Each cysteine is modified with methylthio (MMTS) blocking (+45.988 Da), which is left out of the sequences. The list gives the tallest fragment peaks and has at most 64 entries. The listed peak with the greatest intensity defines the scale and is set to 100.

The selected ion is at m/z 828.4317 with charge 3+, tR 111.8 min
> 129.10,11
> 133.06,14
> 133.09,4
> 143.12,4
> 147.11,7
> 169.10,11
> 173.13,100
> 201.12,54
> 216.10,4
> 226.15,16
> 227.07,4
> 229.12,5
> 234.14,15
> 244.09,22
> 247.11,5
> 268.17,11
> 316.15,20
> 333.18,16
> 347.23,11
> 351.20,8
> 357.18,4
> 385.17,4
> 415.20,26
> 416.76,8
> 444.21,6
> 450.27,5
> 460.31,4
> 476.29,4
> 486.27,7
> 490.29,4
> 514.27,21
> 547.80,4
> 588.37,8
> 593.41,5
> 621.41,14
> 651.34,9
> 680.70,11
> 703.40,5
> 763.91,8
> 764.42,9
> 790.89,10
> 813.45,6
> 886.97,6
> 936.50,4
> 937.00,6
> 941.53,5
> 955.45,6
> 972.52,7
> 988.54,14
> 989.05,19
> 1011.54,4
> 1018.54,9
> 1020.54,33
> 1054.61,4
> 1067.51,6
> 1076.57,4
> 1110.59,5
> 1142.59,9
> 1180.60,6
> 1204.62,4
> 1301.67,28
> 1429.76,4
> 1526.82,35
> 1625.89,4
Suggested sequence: SLDQPAVM(+15.99)VPKPWSEVDQILSK - 0.99
Error: -1.8 ppm
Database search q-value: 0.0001
Stretches of unproven order: S1-L2, P5-A6, S14-V16
Labelled peaks:
y(1)	147.11
y(2)	234.14
y(3)	347.23
y(4)	460.31
y(5)	588.37
y(6)	703.40
y(9)	1018.54
y(10)	1204.62
y(11)	1301.67
y(11)++	651.34
y(12)	1429.76
y(13)	1526.82
y(13)++	763.91
y(14)	1625.89
y(14)++	813.45
y(15)++	886.97
y(16)++	936.50
y(18)++	1020.54
b(2)	201.12
b(3)	316.15
b(4)	444.21
y(1)-H2O	129.10
y(18)-CH4SO++	988.54
y(18)-H2O++	1011.54
a(2)	173.13
int PA	169.10
int DQ-CO	216.10
int PK	226.15
int LD	229.12
int DQ	244.09
int VM(+15.99)	247.11
int PAV	268.17
int LDQ	357.18
int PAVM(+15.99)	415.20
int PAVM(+15.99)V	514.27
y(13)++ isotope	764.42
y(16)++ isotope	937.00
y(18)-CH4SO++ isotope	989.05

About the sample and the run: Organism: Marchantia polymorpha. Digested with trypsin. MS2 spectra: HCD, acquired on Orbitrap Exploris 480.